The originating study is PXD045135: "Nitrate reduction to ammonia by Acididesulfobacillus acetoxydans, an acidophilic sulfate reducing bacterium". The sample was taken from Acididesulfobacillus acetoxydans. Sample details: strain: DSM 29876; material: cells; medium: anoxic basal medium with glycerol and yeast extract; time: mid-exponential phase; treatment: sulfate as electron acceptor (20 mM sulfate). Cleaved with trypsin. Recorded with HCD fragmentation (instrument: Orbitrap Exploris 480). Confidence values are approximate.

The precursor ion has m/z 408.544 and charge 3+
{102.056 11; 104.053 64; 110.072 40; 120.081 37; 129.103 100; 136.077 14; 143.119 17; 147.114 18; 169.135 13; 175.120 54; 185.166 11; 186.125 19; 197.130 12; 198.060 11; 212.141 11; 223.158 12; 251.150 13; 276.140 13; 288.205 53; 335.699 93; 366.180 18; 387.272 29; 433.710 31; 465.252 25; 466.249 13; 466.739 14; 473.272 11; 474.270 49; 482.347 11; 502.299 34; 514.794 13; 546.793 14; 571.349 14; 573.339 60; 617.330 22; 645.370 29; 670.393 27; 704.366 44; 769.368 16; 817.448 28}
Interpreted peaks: [(175.120, "y(1) +R"), (288.205, "y(2) +L"), (387.272, "y(3) +V"), (502.299, "y(4) +D"), (617.330, "y(5) +D"), (704.366, "y(6) +S"), (817.448, "y(7) +I"), (473.272, "y(8)²⁺ +K"), (546.793, "y(9)²⁺ +M(ox)"), (514.794, "y(9)-CH4SO²⁺"), (104.053, "imm. M")]
Call: MM(ox)KISDDVLR
Estimated confidence: high, 90%
Not ruled out: M(ox)MKISDDVLR, very low, 10%
Theoretical neutral mass: 1222.6050 Da; Explained intensity: 33%; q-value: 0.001; Source protein: Small ribosomal subunit protein bS6 (rpsF, A0A8S0X354); Residues: 78-87; Taxon: Acididesulfobacillus acetoxydans; Stretches of unproven order: none